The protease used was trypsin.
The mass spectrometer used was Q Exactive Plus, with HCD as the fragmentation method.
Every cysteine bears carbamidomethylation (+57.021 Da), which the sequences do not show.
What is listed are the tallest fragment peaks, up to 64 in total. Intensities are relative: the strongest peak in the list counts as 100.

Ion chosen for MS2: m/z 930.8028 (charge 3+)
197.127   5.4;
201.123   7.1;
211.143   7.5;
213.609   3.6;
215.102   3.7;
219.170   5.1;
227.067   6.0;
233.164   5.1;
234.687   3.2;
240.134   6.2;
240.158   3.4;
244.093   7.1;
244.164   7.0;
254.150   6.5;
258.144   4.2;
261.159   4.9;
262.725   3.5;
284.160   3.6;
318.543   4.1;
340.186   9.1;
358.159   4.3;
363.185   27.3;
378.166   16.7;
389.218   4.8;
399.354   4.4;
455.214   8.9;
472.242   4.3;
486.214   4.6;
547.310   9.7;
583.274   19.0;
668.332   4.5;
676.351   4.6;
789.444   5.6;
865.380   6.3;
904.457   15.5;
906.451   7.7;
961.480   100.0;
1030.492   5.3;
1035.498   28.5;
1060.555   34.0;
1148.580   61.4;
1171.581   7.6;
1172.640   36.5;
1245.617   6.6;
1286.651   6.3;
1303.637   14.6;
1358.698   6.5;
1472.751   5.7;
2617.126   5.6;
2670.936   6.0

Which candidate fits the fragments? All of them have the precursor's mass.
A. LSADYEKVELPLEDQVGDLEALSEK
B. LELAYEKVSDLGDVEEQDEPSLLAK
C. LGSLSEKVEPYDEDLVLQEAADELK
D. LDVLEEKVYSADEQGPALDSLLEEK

Which one? A, LSADYEKVELPLEDQVGDLEALSEK.

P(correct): 99%
Fragment matches: 961.480: y9 | 1148.580: b10 | 1060.555: y10 | 1035.498: b9 | 363.185: y3 | 583.274: int. PLEDQ | 904.457: y8 | 1303.637: y12 | 547.310: y5 | 340.186: int. ELP | 455.214: int. PLED | 906.451: b8 | 1171.581: y11-NH3 | 211.143: int. LP | 201.123: b2 | 244.093: int. DQ | 244.164: a3 | 1245.617: b11 | 254.150: b3-H2O | 1358.698: b12 | 1286.651: y23-H2O++ | 789.444: y7 | 676.351: y6 | 486.214: int. LEDQ | 472.242: y9-H2O++ | 358.159: int. LED | 258.144: y2-H2O